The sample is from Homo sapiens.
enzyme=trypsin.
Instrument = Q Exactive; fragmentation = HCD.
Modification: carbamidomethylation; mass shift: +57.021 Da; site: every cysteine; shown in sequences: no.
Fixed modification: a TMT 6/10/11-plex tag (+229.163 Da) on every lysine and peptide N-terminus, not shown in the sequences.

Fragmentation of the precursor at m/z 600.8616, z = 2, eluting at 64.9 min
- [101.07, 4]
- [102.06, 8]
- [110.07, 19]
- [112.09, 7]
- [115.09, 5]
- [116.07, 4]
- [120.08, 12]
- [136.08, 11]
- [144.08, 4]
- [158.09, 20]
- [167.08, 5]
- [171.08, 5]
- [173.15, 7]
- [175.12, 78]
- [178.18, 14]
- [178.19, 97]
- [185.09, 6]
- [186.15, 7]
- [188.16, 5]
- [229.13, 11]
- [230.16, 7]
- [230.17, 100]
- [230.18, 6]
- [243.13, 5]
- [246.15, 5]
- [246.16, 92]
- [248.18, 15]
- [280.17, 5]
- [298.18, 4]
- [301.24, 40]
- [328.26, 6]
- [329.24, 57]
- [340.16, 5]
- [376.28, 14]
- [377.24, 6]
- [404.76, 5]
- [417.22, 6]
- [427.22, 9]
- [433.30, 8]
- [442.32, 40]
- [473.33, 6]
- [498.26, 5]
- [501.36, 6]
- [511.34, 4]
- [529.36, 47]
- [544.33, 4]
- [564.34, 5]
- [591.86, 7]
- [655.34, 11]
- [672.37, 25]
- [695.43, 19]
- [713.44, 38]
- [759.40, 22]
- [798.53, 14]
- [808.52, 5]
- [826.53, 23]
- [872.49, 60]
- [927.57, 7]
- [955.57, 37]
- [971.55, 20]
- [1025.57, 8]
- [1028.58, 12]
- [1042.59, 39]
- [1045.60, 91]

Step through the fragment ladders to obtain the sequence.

Precursor record: m/z 600.8616 | charge 2+ | neutral mass 1199.709 Da.

y ions in order from the C-terminus, measured from water plus a proton (19.018):
y1 175.12: +156.10 = R
y2 246.16: +71.04 = A
y? 672.37: +426.21 = unidentified residues
y? 759.40: +87.03 = S
y? 872.49: +113.09 = L/I
From: last y ion; to: whole peptide (MH+); difference: 328.23 = V with the terminal +229.16

b ladder as read from the N-terminus, with a proton (1.007) as the base:
b1 329.24: +328.23 = V with the terminal +229.16
b2 442.32: +113.08 = L/I
b3 529.36: +87.04 = S
b5 713.44: +184.08 = possibly P + S
b6 826.53: +113.09 = L/I
b7 955.57: +129.04 = E
From the end of the b ladder to the whole peptide (MH+, less water): 227.14 = possibly A + R, or L/I + N, or Q + V

Sequence with mass gaps: VLS[184.08]LEAR. L = Leu or Ile.

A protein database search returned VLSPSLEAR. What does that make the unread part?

PS weighs 184.085, for the gap of 184.08.
Calculated mass 1199.708 Da; observed 1199.709 Da.

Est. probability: 99%
Ion assignments: Imm-E at 102.06, Imm-R-NH3 at 112.09, y_1-NH3 at 158.09, SP-H2O internal at 167.08, y_1 at 175.12, SP internal at 185.09, y_2-NH3 at 229.13, cleaved tag at 230.17, LE internal at 243.13, y_2 at 246.16, LSP-H2O internal at 280.17, LSP internal at 298.18, a_1 at 301.24, b_1 at 329.24, PSLE internal at 427.22, b_2 at 442.32, PSLEA internal at 498.26, a_3 at 501.36, b_3-H2O at 511.34, b_3 at 529.36, precursor-H2O++ at 591.86, y_6-NH3 at 655.34, y_6 at 672.37, b_5-H2O at 695.43, b_5 at 713.44, y_7 at 759.40, a_6 at 798.53, b_6-H2O at 808.52, b_6 at 826.53, y_8 at 872.49, a_7 at 927.57, b_7 at 955.57